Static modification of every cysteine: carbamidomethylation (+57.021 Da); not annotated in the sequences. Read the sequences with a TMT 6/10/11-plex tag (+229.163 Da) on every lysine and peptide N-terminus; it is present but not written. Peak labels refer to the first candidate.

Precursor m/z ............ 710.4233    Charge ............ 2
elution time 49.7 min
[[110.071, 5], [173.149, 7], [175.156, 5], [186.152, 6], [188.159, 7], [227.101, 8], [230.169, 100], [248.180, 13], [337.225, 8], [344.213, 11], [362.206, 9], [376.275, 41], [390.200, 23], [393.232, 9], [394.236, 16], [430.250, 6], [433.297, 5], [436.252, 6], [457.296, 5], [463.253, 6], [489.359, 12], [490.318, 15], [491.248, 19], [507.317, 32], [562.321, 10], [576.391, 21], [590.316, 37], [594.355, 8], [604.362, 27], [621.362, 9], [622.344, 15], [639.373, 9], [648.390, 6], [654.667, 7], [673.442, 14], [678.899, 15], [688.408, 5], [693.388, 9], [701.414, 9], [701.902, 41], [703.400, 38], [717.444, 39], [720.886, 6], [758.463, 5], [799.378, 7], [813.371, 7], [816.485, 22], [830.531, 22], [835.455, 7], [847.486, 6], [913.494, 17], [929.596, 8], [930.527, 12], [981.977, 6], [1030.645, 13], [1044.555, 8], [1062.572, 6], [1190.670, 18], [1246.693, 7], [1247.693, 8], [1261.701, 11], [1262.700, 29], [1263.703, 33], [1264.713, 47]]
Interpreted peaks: {"y1 +K": 376.275, "y2 +N": 490.318, "y3 +N": 604.362, "y4 +L": 717.444, "y5 +I": 830.531, "y6 +V": 929.596, "y7 +T": 1030.645, "b1 +C": 390.200, "b2 +T": 491.248, "b3 +V": 590.316, "b4 +I": 703.400, "b5 +L": 816.485, "b6 +N": 930.527, "y7-NH3^2+": 507.317, "b6-NH3": 913.494, "a1": 362.206, "a2": 463.253, "a3": 562.321, "parent-H2O^2+": 701.414, "intact tag": 230.169}
Best hit: CTVILNNK
Estimated probability: 99%
Other candidates: none in contention
Chemical formula: C56[13C]8H112N14[15N]2O17S
Precursor error: -0.0 ppm
Share of listed intensity explained: 50%
Protein match: Platelet endothelial cell adhesion molecule (PECAM1, A0ABI7ZV61)
Residues: 109-116
Order not shown by the fragments: none

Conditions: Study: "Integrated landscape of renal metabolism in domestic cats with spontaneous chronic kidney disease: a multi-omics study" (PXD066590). The sample comes from Felis catus. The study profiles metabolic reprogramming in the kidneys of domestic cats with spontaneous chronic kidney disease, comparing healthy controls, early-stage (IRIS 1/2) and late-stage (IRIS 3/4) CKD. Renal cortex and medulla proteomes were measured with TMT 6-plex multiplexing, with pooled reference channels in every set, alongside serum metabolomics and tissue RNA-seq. The sample: material: kidney cortex. Proteolysis: trypsin. Acquired on Orbitrap Fusion Lumos.